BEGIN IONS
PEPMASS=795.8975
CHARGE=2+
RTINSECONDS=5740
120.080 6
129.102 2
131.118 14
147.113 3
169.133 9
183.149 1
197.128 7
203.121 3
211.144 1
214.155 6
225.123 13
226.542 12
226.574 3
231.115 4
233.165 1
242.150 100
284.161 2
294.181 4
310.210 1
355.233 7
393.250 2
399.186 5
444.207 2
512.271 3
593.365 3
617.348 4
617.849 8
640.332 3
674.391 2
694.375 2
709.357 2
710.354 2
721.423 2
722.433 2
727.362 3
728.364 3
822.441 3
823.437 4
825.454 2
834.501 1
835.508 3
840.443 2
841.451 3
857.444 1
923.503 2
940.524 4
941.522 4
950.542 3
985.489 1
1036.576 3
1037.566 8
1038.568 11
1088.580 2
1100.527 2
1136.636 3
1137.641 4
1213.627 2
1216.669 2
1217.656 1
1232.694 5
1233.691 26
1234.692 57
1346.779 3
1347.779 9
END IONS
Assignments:
  147.11 y1
  294.18 y2
  694.38 y6
  857.44 y7
  985.49 y9
  1100.53 y10
  231.12 b2
  129.10 y1-H2O
  203.12 a2
  120.08 immonium F
Best match: VMFLDGAYGTELFK, probability 90%
Formula: C75H111N15O21S
Error: +0.3 ppm
Explained intensity: 7%

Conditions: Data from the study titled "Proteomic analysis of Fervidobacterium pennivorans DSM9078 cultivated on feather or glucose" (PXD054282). Organism(s): Fervidobacterium pennivorans DSM 9078. Digested with trypsin. The instrument in this experiment was Orbitrap Exploris 480.